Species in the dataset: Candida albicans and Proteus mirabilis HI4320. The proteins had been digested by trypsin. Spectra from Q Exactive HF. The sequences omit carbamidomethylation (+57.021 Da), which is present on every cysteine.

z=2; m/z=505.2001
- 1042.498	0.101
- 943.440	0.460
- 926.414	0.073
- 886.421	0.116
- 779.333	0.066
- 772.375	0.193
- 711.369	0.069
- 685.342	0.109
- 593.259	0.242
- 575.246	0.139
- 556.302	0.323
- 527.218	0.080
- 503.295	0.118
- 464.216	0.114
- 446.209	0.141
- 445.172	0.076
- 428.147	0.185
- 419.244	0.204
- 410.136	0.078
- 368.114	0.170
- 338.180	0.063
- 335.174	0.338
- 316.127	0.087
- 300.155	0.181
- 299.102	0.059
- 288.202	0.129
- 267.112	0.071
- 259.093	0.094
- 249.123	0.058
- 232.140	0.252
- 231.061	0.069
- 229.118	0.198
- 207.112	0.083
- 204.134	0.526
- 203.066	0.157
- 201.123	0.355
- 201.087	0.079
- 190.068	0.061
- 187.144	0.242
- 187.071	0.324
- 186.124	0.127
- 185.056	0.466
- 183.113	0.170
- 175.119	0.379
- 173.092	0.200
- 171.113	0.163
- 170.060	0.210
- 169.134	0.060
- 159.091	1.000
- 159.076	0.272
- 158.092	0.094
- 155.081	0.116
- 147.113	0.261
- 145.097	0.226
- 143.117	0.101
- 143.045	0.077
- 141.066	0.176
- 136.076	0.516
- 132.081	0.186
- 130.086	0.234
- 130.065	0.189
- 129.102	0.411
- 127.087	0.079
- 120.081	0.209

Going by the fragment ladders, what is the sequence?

With m/z 505.2001 and charge 2+, the precursor has a neutral mass of 1008.386 Da.

y series, read from the C-terminus, beginning at water plus a proton (19.018):
y1 147.113: +128.095 = K
y2 204.134: +57.021 = G
y3 335.174: +131.040 = M
y4 464.216: +129.042 = E
y5 593.259: +129.043 = E
y6 779.333: +186.074 = W
Remainder from the last y ion to MH+: 230.06 = perhaps D + D

That gives <230.06>WEEMGK; these steps do not settle the rest.

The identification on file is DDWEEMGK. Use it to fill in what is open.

230.06: DD, 230.054 by calculation
Total: 1008.386 Da calculated, 1008.386 Da from the precursor.

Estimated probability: 0.99
Peak assignments: 129.102 -> y1-H2O, 130.086 -> y1-NH3, 147.113 -> y1, 159.091 -> Imm-W, 186.124 -> y2-H2O, 203.066 -> a2, 204.134 -> y2, 231.061 -> b2, 335.174 -> y3, 445.172 -> WEE internal, 446.209 -> y4-H2O, 464.216 -> y4, 575.246 -> y5-H2O, 593.259 -> y5, 779.333 -> y6
Probably co-isolated: ATIGEVGNSEHMLR, charge 3, m/z 505.25; its peaks: 173.092 -> b2, 175.119 -> y1, 288.202 -> y2, 419.244 -> y3, 556.302 -> y4, 685.342 -> y5, 772.375 -> y6, 886.421 -> y7, 943.440 -> y8